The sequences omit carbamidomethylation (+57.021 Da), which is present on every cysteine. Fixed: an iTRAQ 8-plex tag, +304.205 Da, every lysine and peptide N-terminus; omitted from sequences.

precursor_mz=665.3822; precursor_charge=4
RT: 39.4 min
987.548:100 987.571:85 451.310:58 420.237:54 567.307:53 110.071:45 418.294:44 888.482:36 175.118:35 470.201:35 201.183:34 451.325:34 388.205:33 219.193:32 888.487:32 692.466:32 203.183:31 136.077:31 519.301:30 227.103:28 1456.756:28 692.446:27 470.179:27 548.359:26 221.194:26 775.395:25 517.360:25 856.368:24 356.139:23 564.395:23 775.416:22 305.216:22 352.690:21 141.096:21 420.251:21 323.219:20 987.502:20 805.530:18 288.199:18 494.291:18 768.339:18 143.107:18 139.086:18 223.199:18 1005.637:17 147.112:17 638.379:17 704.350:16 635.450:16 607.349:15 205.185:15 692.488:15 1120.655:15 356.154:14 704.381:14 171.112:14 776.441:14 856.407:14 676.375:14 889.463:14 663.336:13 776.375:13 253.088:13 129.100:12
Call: FDHALVPEENINAVIGALK
Match probability: 99%
Other contenders: nothing close
Mods: only the fixed ones | Formula: C107[13C]14H196N30[15N]2O34 | Calculated monoisotopic mass: 2657.5002 Da | Measured neutral mass: 2657.500 Da
Fragment assignments:
987.548	b6
567.307	b2
110.071	imm(H)
451.325	y1
388.205	b4++
888.487	b5
692.466	y4
1456.756	b10
775.395	b4
564.395	y2
305.216	cleaved tag
352.690	b3++
805.530	y5
494.291	b6++
635.450	y3
704.381	b3
676.375	a3

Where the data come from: The biological source of the sample is Felis catus. Sample details: time: 7 days post-infection. The peptides come from proteins digested with trypsin. Source instrument: TripleTOF 5600.